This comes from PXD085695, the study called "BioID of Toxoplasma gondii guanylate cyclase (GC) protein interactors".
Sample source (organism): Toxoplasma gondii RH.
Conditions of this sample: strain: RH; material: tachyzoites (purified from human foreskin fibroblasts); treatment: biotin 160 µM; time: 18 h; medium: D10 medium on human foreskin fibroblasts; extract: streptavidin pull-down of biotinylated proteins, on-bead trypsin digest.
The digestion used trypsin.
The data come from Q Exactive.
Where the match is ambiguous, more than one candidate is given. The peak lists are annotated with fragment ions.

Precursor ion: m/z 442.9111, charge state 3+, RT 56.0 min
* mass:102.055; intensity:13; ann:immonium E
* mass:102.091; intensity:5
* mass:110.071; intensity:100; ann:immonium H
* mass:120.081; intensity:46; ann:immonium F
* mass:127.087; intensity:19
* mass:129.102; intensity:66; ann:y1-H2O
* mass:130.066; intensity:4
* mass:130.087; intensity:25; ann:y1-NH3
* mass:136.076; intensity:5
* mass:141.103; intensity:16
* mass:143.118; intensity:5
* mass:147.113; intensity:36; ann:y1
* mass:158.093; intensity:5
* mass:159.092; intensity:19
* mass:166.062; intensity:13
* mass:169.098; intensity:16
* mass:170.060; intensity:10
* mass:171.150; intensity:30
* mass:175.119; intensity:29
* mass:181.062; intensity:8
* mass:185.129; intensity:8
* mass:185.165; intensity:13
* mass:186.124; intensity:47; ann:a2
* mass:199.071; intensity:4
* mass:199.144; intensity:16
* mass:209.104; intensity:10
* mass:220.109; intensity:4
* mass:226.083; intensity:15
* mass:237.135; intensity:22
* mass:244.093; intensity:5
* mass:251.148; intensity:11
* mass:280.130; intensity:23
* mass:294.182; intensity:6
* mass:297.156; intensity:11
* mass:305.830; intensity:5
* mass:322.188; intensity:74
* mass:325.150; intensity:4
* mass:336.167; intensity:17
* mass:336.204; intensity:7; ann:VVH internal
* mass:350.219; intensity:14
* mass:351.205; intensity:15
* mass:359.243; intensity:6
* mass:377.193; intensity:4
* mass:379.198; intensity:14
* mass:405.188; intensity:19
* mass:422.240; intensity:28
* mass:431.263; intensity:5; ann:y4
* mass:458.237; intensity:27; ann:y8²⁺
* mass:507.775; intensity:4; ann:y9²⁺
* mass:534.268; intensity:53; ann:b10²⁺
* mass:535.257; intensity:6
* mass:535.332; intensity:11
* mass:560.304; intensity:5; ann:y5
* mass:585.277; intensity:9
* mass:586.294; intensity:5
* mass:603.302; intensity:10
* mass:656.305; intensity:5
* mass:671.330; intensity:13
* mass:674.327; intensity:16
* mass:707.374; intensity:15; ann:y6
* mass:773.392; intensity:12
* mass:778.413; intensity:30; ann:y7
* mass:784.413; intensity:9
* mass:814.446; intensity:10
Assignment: NVVVHAFENGLK
Reliability: 99%
Modifications: none
Calculated mass: 1325.7092 Da
Mass error: +1.7 ppm
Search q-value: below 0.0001
Precursor neutral mass: 1325.711 Da